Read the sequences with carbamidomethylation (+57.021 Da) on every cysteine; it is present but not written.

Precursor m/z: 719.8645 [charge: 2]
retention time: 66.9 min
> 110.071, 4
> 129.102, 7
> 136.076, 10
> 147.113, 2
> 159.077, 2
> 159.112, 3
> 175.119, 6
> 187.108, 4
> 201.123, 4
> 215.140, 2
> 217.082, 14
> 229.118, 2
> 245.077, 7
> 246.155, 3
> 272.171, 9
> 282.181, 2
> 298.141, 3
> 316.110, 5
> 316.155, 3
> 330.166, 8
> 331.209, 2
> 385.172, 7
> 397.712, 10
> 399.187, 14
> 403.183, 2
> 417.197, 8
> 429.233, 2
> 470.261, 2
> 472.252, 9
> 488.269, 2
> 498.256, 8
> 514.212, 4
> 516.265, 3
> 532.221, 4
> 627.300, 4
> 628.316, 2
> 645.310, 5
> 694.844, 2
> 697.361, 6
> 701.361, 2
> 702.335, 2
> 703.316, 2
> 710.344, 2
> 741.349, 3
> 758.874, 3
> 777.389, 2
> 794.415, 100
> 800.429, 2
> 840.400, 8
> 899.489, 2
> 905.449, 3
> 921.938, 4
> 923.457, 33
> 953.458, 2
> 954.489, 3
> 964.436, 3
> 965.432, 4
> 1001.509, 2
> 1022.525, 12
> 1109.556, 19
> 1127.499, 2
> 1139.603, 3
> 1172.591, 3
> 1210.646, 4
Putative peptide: TDISVEPPQPEAR - very strong
PTMs: none; Matched intensity: 68%; Order not fixed by the main ion series: T1-D2, P8-Q9, P10-E11
Annotation:
175.119  y(1)
246.155  y(2)
472.252  y(4)
697.361  y(6)
794.415  y(7)
397.712  y(7)²⁺
923.457  y(8)
1022.525  y(9)
1109.556  y(10)
217.082  b(2)
330.166  b(3)
417.197  b(4)
516.265  b(5)
645.310  b(6)
777.389  y(7)-NH3
905.449  y(8)-H2O
399.187  b(4)-H2O
498.256  b(5)-H2O
627.300  b(6)-H2O
488.269  a(5)
159.112  SV-CO internal
187.108  SV internal
201.123  IS internal
229.118  DI internal
298.141  PEA internal
429.233  ISVE internal

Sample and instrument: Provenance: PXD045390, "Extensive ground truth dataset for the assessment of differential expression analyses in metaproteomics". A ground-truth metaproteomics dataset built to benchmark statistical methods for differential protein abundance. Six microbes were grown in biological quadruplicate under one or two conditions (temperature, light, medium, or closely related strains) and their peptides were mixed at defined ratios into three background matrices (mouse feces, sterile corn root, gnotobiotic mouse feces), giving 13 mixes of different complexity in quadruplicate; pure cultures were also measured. The protein sample was treated with trypsin for digestion. Mass spectrometer Orbitrap Exploris 480, fragmentation HCD.